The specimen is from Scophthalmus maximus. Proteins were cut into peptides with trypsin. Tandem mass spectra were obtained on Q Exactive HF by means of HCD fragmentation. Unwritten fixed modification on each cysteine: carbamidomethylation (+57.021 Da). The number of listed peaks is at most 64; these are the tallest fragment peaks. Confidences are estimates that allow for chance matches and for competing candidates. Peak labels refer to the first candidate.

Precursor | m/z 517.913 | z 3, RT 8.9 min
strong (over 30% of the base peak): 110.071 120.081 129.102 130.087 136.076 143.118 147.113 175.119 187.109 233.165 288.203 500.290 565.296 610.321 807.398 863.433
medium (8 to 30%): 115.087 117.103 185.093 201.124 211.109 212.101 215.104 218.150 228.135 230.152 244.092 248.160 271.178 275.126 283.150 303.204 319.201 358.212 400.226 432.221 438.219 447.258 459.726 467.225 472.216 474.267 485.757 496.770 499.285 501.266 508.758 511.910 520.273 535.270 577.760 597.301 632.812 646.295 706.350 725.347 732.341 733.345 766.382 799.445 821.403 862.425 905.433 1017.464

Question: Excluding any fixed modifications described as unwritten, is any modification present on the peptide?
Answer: Yes, as follows: deamidation on N7.

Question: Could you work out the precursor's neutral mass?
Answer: Applying (m/z − 1.00728) × 3 yields 1550.717 Da.

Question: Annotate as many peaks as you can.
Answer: 120.08: immonium F, 136.08: immonium Y, 129.10: y1-H2O, 110.07: immonium H, 147.11: y1, 610.32: y6, 187.11: y4-NH3++, 233.17: a2, 130.09: y1-NH3, 646.30: y11++, 725.35: y7, 577.76: y10++, 201.12: y2-NH3, 319.20: y3, 1017.46: y9, 218.15: y2, 447.26: y5, 511.91: parent-H2O+++

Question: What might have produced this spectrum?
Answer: FLHHYEN[Deamidated]YGATAK (confidence 99%)

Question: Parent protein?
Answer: Protein disulfide-isomerase A5 (F2P81_021504, A0A6A4S1C2), residues 308 to 320 (other genes whose proteins hold it: 2).

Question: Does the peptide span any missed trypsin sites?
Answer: No, none.

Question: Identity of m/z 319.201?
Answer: The ion y3 gives the peak at m/z 319.201; it corresponds to the last 3 residues (TAK), charge 1+.